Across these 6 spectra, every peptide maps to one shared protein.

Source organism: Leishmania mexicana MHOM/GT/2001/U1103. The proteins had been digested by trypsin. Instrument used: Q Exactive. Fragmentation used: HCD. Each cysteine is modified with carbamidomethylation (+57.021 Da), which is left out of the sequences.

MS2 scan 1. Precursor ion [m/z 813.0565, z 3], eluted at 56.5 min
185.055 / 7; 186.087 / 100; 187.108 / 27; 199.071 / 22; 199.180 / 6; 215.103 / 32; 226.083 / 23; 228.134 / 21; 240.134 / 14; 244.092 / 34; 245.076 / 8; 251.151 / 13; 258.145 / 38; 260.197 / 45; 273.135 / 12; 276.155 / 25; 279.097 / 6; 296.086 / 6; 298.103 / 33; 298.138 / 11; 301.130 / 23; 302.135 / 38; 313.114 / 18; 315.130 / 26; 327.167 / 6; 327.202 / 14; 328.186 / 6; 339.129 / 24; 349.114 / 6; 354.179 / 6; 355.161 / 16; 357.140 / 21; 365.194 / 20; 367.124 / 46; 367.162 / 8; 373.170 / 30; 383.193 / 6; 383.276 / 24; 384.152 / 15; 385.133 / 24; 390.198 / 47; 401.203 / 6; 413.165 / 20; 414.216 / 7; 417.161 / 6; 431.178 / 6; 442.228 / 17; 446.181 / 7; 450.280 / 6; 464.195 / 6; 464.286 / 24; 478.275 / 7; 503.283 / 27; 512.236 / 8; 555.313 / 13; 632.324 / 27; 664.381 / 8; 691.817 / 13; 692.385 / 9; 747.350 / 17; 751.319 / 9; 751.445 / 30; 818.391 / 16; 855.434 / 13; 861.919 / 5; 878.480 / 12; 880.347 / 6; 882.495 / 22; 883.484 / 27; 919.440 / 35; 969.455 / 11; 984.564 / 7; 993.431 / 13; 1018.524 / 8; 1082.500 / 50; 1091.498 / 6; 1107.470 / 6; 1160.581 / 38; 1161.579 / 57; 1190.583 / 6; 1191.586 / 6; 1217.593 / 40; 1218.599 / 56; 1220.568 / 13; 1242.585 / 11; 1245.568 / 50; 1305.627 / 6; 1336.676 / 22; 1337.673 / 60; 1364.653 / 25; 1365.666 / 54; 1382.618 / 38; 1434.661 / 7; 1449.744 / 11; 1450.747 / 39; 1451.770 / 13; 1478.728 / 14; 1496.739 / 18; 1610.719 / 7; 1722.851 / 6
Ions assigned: 276.155: y2, 390.198: y3, 503.283: y4, 632.324: y5, 747.350: y6, 818.391: y7, 919.440: y8, 1082.500: y9, 1245.568: y10, 1382.618: y11, 691.817: y11++, 1722.851: y14, 861.919: y14++, 186.087: b2, 315.130: b3, 258.145: y2-H2O, 373.170: y3-NH3, 298.103: b3-NH3, 384.152: b4-H2O, 385.133: b4-NH3, 302.135: int(SVD), 327.202: int(VLN), 328.186: int(DVL), 365.194: int(NLH), 401.203: int(SVDV), 414.216: int(LHY), 417.161: int(TADE), 431.178: int(ESVD), 442.228: int(DVLN), 464.195: int(HYY), 478.275: int(LNLH)
ID: ANESVDVLNLHYYTADELNEK
Confidence in the match: 0.99

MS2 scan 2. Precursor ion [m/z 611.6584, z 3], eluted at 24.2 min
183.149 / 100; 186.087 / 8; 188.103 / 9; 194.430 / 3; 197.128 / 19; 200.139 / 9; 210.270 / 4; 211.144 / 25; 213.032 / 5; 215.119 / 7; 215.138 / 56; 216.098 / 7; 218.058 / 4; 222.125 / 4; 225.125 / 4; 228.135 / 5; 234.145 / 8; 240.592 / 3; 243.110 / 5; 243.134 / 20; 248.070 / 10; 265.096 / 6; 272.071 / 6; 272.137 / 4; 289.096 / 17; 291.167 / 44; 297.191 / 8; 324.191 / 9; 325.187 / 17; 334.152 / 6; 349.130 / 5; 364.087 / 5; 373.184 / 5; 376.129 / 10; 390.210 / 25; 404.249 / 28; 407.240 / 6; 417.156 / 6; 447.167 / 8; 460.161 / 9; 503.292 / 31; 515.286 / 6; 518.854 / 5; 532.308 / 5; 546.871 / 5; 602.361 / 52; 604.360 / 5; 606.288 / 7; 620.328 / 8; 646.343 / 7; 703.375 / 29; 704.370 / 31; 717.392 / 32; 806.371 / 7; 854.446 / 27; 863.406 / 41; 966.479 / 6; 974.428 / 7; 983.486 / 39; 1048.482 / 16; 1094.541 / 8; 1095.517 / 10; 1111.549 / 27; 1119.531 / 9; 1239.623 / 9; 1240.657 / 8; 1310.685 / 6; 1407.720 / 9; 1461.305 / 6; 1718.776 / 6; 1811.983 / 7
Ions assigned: 390.210: y4, 503.292: y5, 602.361: y6, 717.392: y7, 854.446: y8, 983.486: y9, 1111.549: y10, 620.328: y11++, 1310.685: y12, 1407.720: y13, 704.370: y13++, 211.144: b2, 325.187: b3, 373.184: y4-NH3, 183.149: a2, 297.191: a3, 188.103: int(NT-CO), 200.139: int(AK), 216.098: int(NT), 228.135: int(IN)
ID: PINTPAKQEHDVLGTGR
Confidence in the match: 0.99

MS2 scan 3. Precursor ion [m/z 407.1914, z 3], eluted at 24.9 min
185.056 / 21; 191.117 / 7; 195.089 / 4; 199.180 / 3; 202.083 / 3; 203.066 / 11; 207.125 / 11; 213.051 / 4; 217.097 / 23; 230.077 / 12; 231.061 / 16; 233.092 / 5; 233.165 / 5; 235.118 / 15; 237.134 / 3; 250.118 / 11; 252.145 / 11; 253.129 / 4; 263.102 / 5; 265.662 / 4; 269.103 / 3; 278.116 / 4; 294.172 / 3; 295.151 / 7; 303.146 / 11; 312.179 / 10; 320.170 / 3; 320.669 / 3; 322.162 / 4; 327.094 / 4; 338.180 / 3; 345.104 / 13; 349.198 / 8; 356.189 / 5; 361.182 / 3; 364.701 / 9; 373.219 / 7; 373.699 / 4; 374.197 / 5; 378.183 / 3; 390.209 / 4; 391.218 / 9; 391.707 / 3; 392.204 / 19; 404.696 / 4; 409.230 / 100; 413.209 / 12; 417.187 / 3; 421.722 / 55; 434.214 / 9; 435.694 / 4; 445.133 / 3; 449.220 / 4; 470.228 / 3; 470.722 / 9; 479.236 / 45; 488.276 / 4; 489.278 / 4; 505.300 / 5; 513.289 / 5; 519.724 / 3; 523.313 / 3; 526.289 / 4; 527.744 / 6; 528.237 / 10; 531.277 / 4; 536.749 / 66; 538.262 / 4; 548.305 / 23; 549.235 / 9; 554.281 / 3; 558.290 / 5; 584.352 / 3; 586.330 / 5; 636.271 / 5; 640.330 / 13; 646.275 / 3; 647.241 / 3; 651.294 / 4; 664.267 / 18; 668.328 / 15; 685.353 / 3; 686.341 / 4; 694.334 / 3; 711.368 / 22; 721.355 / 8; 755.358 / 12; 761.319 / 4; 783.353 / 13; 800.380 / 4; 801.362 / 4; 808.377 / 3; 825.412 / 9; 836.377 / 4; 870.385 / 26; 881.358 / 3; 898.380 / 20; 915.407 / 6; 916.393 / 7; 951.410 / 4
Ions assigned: 312.179: y2, 409.230: y3, 364.701: y5++, 421.722: y6++, 479.236: y7++, 536.749: y8++, 263.102: b2, 295.151: y2-NH3, 391.218: y3-H2O, 392.204: y3-NH3, 548.305: y4-NH3, 711.368: y5-NH3, 356.189: y5-NH3++, 825.412: y6-NH3, 413.209: y6-NH3++, 470.228: y7-H2O++, 470.722: y7-NH3++, 527.744: y8-H2O++, 528.237: y8-NH3++, 202.083: int(DN-CO), 203.066: int(DD-CO), 207.125: int(PH-CO), 230.077: int(DN), 231.061: int(DD), 235.118: int(PH), 320.170: int(YR), 345.104: int(DDN), 434.214: int(NYR), 554.281: int(YRPH)
ID: FDDNYRPHR
Confidence in the match: 0.99

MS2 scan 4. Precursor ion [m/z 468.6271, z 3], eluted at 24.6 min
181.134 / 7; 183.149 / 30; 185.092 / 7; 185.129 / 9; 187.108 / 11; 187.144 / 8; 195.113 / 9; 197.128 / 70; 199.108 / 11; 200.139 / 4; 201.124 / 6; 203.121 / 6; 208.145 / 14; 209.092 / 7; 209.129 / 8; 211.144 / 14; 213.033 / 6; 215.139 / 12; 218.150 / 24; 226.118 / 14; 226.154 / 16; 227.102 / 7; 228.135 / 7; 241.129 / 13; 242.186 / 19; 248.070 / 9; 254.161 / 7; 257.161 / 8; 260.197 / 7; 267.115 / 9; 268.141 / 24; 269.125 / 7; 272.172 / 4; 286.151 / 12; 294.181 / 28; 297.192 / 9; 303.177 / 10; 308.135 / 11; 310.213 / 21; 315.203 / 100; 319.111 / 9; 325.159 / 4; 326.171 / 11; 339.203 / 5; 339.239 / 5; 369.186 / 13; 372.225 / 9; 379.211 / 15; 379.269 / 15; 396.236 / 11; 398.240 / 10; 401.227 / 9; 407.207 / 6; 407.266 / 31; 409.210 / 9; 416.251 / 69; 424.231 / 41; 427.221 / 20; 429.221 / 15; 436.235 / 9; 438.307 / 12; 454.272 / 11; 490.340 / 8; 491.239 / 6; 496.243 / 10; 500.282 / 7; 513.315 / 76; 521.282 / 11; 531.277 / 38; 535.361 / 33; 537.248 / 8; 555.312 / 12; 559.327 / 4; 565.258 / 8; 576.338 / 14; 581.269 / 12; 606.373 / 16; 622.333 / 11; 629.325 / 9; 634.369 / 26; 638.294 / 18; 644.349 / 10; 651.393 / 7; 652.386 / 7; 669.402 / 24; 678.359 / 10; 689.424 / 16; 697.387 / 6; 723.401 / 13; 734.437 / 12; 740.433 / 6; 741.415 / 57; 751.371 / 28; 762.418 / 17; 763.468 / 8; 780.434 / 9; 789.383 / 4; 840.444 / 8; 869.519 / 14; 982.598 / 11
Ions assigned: 218.150: y2, 315.203: y3, 416.251: y4, 531.277: y5, 741.415: y7, 982.598: y9, 226.154: b2, 535.361: b5, 200.139: y2-H2O, 201.124: y2-NH3, 297.192: y3-H2O, 398.240: y4-H2O, 723.401: y7-H2O, 208.145: b2-H2O, 209.129: b2-NH3, 294.181: int(PPV), 310.213: int(PVI), 326.171: int(PIN[Deamidated]), 339.239: int(IKP), 407.266: int(PPVI), 427.221: int(PIN[Deamidated]T), 438.307: int(PVIK)
ID: KPPVIKPIN[Deamidated]TPAK
Confidence in the match: 0.99

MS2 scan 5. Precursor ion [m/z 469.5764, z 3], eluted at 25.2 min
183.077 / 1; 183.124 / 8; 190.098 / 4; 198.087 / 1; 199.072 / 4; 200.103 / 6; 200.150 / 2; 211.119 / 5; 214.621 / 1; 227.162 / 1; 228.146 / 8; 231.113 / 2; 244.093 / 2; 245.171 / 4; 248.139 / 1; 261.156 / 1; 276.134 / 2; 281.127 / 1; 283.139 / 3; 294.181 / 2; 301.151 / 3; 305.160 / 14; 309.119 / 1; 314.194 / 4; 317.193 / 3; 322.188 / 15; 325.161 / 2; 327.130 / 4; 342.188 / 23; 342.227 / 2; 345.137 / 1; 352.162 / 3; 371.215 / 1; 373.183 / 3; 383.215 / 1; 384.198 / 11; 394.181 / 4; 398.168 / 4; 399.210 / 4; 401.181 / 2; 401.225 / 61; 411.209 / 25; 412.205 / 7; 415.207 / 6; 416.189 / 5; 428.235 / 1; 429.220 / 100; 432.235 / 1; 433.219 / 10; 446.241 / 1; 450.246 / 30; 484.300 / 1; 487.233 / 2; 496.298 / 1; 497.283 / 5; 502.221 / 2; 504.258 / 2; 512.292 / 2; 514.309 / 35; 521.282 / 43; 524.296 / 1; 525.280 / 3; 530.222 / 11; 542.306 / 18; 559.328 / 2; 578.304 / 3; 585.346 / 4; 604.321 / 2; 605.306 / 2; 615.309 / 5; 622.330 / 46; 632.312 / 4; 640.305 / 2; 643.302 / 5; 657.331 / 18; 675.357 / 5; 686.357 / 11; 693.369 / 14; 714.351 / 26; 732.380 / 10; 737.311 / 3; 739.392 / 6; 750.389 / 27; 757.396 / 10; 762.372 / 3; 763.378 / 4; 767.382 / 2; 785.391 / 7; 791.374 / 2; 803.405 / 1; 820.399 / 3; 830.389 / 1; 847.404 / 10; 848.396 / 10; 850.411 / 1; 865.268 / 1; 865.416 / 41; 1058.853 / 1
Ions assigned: 322.188: y2, 450.246: y3, 521.282: y4, 622.330: y5, 693.369: y6, 750.389: y7, 865.416: y8, 228.146: b2, 342.188: b3, 429.220: b4, 542.306: b5, 657.331: b6, 714.351: b7, 785.391: b8, 305.160: y2-NH3, 432.235: y3-H2O, 504.258: y4-NH3, 604.321: y5-H2O, 605.306: y5-NH3, 675.357: y6-H2O, 732.380: y7-H2O, 847.404: y8-H2O, 848.396: y8-NH3, 211.119: b2-NH3, 325.161: b3-NH3, 411.209: b4-H2O, 524.296: b5-H2O, 525.280: b5-NH3, 640.305: b6-NH3, 767.382: b8-H2O, 384.198: b8-H2O++, 200.150: a2, 314.194: a3, 401.225: a4, 514.309: a5, 686.357: a7, 757.396: a8, 200.103: int(AQ), 244.093: int(N[Deamidated]GA), 248.139: int(QF-CO), 276.134: int(QF), 283.139: int(TAQ-H2O), 301.151: int(TAQ), 345.137: int(N[Deamidated]GAT)
ID: RANSIN[Deamidated]GATAQFR
Confidence in the match: 0.99

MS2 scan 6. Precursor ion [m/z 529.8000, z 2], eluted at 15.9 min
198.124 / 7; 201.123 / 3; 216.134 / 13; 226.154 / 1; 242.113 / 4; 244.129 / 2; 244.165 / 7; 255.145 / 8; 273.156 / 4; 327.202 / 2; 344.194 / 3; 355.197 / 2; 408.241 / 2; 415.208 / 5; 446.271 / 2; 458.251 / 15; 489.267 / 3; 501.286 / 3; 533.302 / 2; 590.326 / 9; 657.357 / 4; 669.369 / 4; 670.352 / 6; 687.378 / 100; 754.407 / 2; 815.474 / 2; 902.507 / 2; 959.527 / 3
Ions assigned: 446.271: y4, 533.302: y5, 590.326: y6, 687.378: y7, 344.194: y7++, 815.474: y8, 408.241: y8++, 902.507: y9, 959.527: y10, 244.129: b3, 669.369: y7-H2O, 670.352: y7-NH3, 355.197: b4-NH3, 216.134: a3, 201.123: int(SL), 226.154: int(KP), 242.113: int(PGS), 255.145: int(GSK-H2O), 273.156: int(GSK)
ID: VGSKPGSLSAR
Confidence in the match: 0.99

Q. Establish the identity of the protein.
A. Flagellum targeting protein kharon1 (LMXM_36_5850, E9AU20).

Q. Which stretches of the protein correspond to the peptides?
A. RANSINGATAQFR (155-167), ANESVDVLNLHYYTADELNEK (260-280), KPPVIKPINTPAK (301-313), PINTPAKQEHDVLGTGR (307-323), VGSKPGSLSAR (370-380), FDDNYRPHR (444-452).

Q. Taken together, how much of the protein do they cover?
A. Covered residues: 77/520 (15%).